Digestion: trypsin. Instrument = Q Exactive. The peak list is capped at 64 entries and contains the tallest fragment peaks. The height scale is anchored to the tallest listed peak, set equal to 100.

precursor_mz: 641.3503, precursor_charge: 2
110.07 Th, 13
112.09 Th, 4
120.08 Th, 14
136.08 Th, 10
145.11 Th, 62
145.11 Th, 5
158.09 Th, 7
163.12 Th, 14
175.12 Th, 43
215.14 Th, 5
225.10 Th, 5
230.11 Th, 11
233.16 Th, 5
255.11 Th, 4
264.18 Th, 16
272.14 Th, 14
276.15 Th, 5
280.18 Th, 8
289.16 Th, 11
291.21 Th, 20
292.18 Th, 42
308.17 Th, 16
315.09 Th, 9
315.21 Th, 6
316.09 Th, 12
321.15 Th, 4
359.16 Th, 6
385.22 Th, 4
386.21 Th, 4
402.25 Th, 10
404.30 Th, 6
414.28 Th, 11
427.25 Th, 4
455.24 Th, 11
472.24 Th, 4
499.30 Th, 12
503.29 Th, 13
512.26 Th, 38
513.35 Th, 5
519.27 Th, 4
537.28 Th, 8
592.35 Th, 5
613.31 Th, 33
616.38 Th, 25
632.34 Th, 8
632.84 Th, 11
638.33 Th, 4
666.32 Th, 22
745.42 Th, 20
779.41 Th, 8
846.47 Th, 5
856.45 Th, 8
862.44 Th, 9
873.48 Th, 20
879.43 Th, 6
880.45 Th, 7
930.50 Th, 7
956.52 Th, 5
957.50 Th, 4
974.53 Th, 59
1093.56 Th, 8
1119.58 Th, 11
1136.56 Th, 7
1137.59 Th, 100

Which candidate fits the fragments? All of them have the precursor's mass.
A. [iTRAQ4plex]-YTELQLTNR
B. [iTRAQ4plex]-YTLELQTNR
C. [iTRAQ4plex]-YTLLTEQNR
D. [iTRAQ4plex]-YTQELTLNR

Answer: D ([iTRAQ4plex]-YTQELTLNR). b and y ions matched: 7 for A, 5 for B, 5 for C and 13 for D.

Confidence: 99%
Matched peaks: 112.09 -> imm R-NH3; 136.08 -> imm Y; 145.11 -> whole tag; 158.09 -> y1-NH3; 175.12 -> y1; 272.14 -> y2-NH3; 280.18 -> a1; 289.16 -> y2; 308.17 -> b1; 359.16 -> int TQE; 385.22 -> y3-NH3; 402.25 -> y3; 472.24 -> int TQEL; 503.29 -> y4; 519.27 -> b3-H2O; 537.28 -> b3; 616.38 -> y5; 632.34 -> precursor-H2O^2; 632.84 -> precursor-NH3^2; 638.33 -> a4; 666.32 -> b4; 745.42 -> y6; 779.41 -> b5; 856.45 -> y7-NH3; 862.44 -> b6-H2O; 873.48 -> y7; 880.45 -> b6; 956.52 -> y8-H2O; 957.50 -> y8-NH3; 974.53 -> y8